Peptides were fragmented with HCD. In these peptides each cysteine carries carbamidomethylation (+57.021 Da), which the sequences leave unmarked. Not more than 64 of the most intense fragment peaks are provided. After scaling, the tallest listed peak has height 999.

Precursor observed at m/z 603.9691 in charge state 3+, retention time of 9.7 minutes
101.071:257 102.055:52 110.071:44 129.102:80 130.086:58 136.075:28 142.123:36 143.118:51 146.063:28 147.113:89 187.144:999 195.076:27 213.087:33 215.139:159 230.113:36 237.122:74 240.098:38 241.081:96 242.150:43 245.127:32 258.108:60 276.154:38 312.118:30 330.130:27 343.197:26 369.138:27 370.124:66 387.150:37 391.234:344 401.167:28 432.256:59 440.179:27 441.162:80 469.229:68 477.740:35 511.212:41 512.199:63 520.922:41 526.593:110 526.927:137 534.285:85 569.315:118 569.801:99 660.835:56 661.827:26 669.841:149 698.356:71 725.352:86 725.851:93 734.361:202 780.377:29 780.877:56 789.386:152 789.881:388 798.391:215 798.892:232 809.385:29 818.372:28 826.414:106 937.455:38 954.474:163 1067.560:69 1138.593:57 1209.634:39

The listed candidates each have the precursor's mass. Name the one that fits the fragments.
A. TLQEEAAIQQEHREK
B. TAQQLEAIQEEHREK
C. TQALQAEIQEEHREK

Option A. Match counts for b and y ions: 18 for A, 5 for B and 6 for C.

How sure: fairly high, 90%
Peaks accounted for: 101.071 imm. Q, 102.055 imm. E, 110.071 imm. H, 129.102 y1-H2O, 130.086 y1-NH3, 147.113 y1, 187.144 a2, 215.139 b2, 230.113 internal QE-CO, 240.098 internal QE-H2O, 242.150 internal LQ, 258.108 internal QE, 276.154 y2, 312.118 internal EEA-H2O, 330.130 internal EEA, 343.197 b3, 369.138 internal QEE-H2O, 387.150 internal QEE, 401.167 internal EEAA, 432.256 y3, 469.229 y7-NH3++, 477.740 y7++, 534.285 y8++, 569.315 y4, 569.801 y9++, 660.835 y11-H2O++, 669.841 y11++, 698.356 y5, 725.352 b7-H2O, 725.851 y12-NH3++, 734.361 y12++, 789.386 y13-H2O++, 789.881 y13-NH3++, 798.391 y13++, 798.892 y13++ iso1, 809.385 y6-NH3, 826.414 y6, 937.455 y7-NH3, 954.474 y7, 1067.560 y8, 1138.593 y9, 1209.634 y10